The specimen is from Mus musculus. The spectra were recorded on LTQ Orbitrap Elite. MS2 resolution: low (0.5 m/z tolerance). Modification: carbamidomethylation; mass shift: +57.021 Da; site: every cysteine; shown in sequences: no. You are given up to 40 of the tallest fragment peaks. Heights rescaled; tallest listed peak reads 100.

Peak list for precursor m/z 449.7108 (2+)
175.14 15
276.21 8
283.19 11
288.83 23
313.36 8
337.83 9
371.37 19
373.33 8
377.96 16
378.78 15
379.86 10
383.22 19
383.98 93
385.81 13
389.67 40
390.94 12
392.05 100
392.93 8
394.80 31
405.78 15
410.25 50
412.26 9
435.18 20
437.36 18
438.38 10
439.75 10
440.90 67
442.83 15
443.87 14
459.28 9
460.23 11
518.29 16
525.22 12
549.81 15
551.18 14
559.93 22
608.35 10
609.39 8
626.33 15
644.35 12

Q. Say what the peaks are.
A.
175.14 y1 +R
276.21 y2 +T
518.29 y4 +EL
644.35 y6-H3PO4
283.19 b3-H3PO4
412.26 b4-H3PO4
525.22 b5-H3PO4
626.33 b6-H3PO4
440.90 p-H2O++

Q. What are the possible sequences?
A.
1. RGS[+79.9663]ELTR, probability 99%

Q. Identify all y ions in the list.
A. y1, y2 and y4.

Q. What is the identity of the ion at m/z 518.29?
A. m/z 518.29 is identified as y4, representing the last 4 residues (ELTR), charge 1+.

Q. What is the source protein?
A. DENN domain-containing protein 2A (Dennd2a, Q8C4S8), residues 93 to 99.